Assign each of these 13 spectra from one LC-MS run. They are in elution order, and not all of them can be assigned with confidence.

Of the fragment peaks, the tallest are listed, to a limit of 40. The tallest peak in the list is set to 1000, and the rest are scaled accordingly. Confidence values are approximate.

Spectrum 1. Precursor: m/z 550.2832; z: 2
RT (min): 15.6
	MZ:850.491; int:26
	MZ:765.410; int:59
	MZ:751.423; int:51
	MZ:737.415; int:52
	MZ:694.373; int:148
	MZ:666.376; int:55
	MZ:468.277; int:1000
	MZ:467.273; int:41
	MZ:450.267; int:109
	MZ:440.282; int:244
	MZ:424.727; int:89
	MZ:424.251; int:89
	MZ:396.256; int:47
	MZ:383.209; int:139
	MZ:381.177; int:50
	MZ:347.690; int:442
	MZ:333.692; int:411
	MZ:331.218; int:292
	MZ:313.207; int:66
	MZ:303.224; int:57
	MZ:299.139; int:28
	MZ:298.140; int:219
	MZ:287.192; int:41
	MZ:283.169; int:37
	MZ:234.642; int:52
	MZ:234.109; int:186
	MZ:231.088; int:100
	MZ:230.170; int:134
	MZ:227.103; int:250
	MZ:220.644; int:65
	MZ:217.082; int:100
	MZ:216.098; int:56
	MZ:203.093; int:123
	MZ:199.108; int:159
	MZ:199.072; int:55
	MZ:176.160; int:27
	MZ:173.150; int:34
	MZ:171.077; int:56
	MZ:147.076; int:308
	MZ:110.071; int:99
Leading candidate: [TMT6plex]-THPEATSQ 90%
Identified fragments:
* 110.071 = imm H
* 147.076 = y(1)
* 199.108 = int(PE-CO)
* 216.098 = y(2)-H2O
* 217.082 = y(2)-NH3
* 227.103 = int(PE)
* 230.170 = whole tag
* 234.109 = y(2)
* 298.140 = int(PEA)
* 303.224 = a(1)
* 331.218 = b(1)
* 347.690 = b(4)²⁺
* 383.209 = b(5)²⁺
* 424.727 = b(6)-H2O²⁺
* 440.282 = a(2)
* 450.267 = b(2)-H2O
* 468.277 = b(2)
* 666.376 = a(4)
* 694.373 = b(4)
* 737.415 = a(5)
* 765.410 = b(5)

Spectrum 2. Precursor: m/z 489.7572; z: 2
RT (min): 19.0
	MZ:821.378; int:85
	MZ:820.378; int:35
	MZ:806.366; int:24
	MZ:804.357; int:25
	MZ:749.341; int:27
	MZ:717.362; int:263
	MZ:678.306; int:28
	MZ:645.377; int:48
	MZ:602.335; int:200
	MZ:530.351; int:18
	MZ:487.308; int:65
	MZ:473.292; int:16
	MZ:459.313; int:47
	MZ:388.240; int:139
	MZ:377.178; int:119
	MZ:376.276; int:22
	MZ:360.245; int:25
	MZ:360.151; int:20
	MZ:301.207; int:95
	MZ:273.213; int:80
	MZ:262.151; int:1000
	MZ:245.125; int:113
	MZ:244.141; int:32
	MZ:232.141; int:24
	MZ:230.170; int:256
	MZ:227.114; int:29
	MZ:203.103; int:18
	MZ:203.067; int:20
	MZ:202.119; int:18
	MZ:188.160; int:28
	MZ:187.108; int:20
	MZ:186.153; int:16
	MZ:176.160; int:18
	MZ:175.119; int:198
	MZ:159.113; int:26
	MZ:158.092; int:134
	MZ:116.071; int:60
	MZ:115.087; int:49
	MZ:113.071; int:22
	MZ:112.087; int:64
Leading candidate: [TMT6plex]-ATEADSR 40%
Identified fragments:
* 112.087 = imm R-NH3
* 158.092 = y(1)-NH3
* 175.119 = y(1)
* 203.067 = int(DS)
* 230.170 = whole tag
* 244.141 = y(2)-H2O
* 245.125 = y(2)-NH3
* 262.151 = y(2)
* 273.213 = a(1)
* 301.207 = b(1)
* 360.151 = y(3)-NH3
* 377.178 = y(3)
* 602.335 = b(4)
* 678.306 = y(6)
* 717.362 = b(5)

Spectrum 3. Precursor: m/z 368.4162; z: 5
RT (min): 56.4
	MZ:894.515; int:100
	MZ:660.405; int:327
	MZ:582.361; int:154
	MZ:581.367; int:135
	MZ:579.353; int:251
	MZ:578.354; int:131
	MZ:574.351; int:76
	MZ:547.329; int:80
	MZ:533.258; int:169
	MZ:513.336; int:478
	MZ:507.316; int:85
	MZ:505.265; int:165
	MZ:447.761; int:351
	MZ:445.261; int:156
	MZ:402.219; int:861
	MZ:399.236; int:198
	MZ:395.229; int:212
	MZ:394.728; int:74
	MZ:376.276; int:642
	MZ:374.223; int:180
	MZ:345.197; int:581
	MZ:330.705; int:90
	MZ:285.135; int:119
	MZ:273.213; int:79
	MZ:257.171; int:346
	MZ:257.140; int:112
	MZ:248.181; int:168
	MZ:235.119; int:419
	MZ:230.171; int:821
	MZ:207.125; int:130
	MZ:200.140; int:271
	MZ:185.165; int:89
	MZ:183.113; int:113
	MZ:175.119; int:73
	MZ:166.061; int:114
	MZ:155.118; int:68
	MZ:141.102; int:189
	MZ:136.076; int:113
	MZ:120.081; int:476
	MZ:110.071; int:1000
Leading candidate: none found

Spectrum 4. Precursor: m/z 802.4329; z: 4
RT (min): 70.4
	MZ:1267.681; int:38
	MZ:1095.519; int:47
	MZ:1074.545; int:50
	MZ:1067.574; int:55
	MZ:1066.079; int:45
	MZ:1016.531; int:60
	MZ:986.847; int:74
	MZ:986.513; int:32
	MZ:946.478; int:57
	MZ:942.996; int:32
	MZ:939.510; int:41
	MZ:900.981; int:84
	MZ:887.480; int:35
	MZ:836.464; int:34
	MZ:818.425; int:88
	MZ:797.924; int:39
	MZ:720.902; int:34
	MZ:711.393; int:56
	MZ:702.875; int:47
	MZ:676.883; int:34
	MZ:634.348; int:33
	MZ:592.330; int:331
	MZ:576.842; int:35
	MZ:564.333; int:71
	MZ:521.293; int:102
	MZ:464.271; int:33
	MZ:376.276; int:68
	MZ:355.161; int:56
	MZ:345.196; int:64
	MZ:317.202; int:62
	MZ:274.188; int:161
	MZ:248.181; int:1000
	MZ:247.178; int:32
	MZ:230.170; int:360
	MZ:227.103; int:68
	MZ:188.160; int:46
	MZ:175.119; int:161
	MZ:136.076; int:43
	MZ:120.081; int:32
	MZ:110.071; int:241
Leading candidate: not identified

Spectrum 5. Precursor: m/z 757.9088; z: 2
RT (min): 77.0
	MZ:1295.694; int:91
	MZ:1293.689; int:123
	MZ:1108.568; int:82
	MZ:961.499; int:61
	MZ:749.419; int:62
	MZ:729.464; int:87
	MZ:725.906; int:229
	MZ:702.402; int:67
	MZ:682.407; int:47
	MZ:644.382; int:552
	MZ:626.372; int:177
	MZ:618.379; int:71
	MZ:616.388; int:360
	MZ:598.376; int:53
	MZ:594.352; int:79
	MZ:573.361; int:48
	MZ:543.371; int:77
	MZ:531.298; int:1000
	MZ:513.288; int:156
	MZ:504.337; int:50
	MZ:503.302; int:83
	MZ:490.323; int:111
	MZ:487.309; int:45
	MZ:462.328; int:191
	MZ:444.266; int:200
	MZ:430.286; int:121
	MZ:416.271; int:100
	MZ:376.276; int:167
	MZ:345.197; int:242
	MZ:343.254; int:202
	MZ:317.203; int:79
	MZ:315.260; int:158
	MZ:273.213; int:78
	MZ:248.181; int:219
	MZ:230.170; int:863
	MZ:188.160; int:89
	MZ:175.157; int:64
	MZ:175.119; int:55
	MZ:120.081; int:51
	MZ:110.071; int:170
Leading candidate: [TMT6plex]-LFM[Oxidation]EMNQK[TMT6plex] 90%
Identified fragments:
* 120.081 = imm F
* 230.170 = whole tag
* 315.260 = a(1)
* 343.254 = b(1)
* 376.276 = y(1)
* 462.328 = a(2)
* 487.309 = y(2)-NH3
* 490.323 = b(2)
* 504.337 = y(2)
* 573.361 = b(3)-CH4SO
* 618.379 = y(3)
* 702.402 = b(4)-CH4SO
* 725.906 = parent-CH4SO²⁺
* 749.419 = y(4)
* 961.499 = y(6)-CH4SO
* 1108.568 = y(7)-CH4SO

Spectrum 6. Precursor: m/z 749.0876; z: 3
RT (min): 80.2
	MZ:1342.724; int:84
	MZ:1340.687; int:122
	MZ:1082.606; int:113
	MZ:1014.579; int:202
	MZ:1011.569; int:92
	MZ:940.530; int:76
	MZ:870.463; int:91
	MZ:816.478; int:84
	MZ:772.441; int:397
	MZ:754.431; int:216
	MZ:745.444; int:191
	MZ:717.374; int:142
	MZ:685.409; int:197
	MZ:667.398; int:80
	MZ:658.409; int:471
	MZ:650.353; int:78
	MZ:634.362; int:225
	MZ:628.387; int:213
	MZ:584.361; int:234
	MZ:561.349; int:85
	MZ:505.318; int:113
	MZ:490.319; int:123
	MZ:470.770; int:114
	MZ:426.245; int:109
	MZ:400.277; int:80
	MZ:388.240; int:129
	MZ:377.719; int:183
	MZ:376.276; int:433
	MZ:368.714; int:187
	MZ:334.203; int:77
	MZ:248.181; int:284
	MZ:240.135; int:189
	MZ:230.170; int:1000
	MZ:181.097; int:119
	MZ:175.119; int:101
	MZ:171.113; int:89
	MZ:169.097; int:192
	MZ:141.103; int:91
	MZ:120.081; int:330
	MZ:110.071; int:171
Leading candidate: unassigned
Seems to contain ions of: [TMT6plex]-ASPVTSPAAAFPTASPANK[TMT6plex] (3+, m/z 748.42): y(1) 376.276, b(2) 388.240, y(2) 490.319, b(4) 584.361, y(4) 658.409, b(5) 685.409, y(5) 745.444, b(6) 772.441, y(6) 816.478, b(8) 940.530, b(9) 1011.569, y(8) 1014.579, b(10) 1082.606

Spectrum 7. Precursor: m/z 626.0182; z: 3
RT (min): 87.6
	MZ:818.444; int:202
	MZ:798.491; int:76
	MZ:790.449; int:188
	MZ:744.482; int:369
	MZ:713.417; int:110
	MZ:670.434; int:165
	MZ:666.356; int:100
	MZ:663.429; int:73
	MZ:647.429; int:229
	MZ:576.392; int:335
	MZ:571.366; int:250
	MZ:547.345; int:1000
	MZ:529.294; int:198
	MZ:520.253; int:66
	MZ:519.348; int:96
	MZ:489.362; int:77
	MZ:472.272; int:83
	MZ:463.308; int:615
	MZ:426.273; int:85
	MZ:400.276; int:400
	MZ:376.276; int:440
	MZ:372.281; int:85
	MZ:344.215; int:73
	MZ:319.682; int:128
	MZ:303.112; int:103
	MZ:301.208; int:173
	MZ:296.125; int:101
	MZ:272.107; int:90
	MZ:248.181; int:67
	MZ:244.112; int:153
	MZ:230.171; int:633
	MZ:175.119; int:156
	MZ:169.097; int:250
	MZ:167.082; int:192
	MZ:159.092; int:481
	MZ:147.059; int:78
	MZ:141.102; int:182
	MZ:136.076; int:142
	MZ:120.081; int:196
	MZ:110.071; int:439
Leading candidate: no peptide assigned

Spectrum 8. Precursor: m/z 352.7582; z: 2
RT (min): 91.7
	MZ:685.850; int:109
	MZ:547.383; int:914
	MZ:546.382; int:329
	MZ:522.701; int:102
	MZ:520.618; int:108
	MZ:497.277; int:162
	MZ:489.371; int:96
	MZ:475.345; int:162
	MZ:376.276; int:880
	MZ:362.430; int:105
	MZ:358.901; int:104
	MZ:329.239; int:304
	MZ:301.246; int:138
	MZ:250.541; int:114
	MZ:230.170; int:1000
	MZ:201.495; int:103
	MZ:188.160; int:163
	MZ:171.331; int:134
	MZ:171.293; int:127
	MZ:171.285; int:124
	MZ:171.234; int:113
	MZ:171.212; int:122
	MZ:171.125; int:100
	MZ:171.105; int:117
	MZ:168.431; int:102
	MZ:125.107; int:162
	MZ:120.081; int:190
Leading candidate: no peptide assigned

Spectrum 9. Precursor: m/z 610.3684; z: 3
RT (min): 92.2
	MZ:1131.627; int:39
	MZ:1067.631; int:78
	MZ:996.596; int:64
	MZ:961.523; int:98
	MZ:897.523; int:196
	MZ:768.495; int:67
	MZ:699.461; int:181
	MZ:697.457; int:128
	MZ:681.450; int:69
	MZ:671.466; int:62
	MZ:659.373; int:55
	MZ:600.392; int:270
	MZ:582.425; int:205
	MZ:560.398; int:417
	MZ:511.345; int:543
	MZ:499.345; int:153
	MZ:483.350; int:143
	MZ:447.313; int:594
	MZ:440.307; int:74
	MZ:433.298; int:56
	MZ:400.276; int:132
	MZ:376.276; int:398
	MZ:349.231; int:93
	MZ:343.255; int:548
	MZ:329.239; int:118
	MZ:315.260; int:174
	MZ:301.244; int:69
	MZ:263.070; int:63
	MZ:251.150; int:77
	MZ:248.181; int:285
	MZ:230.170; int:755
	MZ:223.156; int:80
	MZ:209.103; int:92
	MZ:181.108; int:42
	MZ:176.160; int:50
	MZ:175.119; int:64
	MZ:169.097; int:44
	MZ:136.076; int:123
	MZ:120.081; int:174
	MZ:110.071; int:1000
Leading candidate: no peptide assigned

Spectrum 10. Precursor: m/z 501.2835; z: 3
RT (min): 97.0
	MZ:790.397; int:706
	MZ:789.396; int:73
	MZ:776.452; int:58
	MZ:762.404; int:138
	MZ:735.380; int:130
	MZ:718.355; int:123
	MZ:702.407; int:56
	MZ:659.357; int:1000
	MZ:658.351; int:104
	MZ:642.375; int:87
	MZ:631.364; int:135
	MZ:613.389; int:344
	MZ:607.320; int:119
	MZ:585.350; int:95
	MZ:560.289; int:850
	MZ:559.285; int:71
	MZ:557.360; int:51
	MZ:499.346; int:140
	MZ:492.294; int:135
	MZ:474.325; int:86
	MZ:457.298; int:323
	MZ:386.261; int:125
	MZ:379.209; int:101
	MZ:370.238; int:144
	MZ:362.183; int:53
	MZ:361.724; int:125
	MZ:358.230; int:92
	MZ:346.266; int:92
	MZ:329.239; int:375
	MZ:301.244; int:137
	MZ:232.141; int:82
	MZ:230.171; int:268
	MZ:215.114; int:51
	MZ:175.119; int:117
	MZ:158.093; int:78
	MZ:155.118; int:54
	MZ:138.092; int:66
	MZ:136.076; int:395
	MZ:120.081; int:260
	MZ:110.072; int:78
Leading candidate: no confident match

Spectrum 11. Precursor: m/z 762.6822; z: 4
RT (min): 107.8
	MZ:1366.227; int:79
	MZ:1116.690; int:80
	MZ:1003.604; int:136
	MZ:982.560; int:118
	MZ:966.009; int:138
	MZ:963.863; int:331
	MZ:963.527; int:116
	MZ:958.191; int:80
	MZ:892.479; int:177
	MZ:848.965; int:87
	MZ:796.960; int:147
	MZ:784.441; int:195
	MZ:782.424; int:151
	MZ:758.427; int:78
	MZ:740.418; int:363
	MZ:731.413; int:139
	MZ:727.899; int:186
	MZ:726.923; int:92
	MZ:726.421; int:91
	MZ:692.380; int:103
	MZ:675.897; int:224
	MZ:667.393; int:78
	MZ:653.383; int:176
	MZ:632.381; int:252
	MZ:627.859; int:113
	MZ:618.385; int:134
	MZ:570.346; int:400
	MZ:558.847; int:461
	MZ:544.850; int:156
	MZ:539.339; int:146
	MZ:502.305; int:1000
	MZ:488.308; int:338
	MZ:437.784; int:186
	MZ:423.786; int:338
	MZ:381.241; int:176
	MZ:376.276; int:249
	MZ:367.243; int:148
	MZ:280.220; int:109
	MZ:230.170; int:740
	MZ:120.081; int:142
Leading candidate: not identified

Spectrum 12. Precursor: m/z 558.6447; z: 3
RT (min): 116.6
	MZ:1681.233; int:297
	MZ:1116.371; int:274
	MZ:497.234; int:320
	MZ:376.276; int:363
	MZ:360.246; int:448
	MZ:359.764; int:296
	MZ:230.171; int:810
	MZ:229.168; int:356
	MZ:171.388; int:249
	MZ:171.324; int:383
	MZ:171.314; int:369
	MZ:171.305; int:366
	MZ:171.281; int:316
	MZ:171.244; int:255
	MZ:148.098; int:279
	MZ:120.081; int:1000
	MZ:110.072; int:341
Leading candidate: no confident match

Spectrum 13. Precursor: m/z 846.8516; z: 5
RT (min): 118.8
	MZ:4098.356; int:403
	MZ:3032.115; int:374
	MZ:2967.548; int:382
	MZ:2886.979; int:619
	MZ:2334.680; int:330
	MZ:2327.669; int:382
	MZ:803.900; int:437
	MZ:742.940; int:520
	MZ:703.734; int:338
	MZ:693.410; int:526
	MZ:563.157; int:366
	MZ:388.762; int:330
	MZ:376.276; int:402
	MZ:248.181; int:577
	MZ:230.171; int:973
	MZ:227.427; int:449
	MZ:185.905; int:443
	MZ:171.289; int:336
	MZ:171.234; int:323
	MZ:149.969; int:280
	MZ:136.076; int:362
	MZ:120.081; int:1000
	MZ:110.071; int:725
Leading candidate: none found

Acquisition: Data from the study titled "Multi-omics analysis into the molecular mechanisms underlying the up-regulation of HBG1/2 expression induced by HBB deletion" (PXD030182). The biological source of the sample is Homo sapiens. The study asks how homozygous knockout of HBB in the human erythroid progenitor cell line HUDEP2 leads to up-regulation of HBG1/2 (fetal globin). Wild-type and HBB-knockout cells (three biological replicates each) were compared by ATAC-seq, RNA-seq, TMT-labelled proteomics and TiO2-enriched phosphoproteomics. Digestion protease: trypsin. MS2 spectra: HCD, acquired on LTQ Orbitrap.